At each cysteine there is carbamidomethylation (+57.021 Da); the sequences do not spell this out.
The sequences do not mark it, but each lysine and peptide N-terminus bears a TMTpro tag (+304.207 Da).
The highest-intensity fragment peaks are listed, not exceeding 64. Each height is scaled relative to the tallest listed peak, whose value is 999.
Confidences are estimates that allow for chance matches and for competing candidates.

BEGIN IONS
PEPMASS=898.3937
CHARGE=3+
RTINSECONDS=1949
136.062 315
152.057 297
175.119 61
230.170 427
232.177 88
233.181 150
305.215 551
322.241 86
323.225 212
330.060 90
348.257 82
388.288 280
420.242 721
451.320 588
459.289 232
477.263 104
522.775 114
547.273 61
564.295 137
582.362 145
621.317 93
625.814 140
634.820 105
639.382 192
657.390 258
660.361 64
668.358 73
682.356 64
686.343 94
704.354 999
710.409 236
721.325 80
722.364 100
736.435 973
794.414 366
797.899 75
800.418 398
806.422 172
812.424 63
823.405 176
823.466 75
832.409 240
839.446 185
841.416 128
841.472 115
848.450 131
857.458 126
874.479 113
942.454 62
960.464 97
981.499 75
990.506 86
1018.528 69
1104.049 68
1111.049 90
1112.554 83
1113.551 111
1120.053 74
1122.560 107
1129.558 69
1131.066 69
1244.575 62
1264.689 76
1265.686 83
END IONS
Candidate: DGSGTPS[+79.9663]RHSLS[+79.9663]GS[+79.9663]SPGMK
Match probability: 0.45
Also possible: DGSGTPS[+79.9663]RHSLS[+79.9663]GSS[+79.9663]PGMK, 0.10; DGSGT[+79.9663]PSRHSLS[+79.9663]GS[+79.9663]SPGMK, 0.10; DGSGTPS[+79.9663]RHSLSGS[+79.9663]S[+79.9663]PGMK, 0.10
Precursor neutral mass: 2692.159 Da
Matched peaks (first sequence): 305.22 = tag ion, 420.24 = b1, 451.32 = y1, 477.26 = b2, 522.78 = b8-H3PO4 2+, 564.30 = b3, 582.36 = y2, 621.32 = b4, 634.82 = b10-H3PO4 2+, 639.38 = y3, 704.35 = b5-H2O, 722.36 = b5, 736.44 = y4, 823.47 = y5

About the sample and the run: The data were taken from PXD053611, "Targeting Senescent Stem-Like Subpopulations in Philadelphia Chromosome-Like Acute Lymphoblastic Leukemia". organism=Mus musculus. The sample: run type: fraction series; material: leukemia cells from xenograft; health: CRLF2-rearranged Ph-like B-cell acute lymphoblastic leukemia; treatment: ruxolitinib in vivo; extract: TiO2 phosphopeptide enrichment; mixed channels: ruxolitinib 0, 3, 7, 28, 56 days in two xenograft models; fraction: 18. The sample was digested using trypsin. Mass spectrometer: Q Exactive HF. Fragmentation method: HCD.